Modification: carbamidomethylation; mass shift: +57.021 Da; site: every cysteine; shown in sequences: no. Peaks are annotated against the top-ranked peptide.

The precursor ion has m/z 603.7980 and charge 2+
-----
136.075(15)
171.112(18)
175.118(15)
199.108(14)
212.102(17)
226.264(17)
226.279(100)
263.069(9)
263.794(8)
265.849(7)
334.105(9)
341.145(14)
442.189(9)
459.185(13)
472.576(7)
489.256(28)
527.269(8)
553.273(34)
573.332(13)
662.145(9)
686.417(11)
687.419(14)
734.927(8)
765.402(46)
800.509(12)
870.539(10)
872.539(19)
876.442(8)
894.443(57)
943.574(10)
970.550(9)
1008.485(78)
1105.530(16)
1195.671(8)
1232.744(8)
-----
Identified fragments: 175.118 -> y1 | 489.256 -> y3 | 765.402 -> y5 | 894.443 -> y6 | 1008.485 -> y7 | 1105.530 -> y8 | 553.273 -> y8²⁺ | 199.108 -> b2 | 442.189 -> b4 | 171.112 -> a2 | 212.102 -> int(PN) | 341.145 -> int(PNE) | 136.075 -> imm. Y
Assignment: TPNEYIQWR (confidence 0.99)
Modified residues: none
Chemical formula: C55H79N15O16
Calculated mass: 1205.5829 Da
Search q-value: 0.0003
Protein match: Elongation factor 3 (CHLRE_04g222700v5, A8ISZ1)
Taxon: Chlamydomonas reinhardtii
Observed mass: 1205.581 Da
Order not shown by the fragments: Y5-I6, Q7-W8

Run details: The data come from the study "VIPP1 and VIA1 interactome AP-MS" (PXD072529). Organisms in this study: Synechocystis sp. PCC 6803 and Chlamydomonas reinhardtii. Sample details: extract: co-immunoprecipitation eluate, in-gel trypsin digest. Proteins were digested with trypsin. The technique used to fragment the peptides was HCD.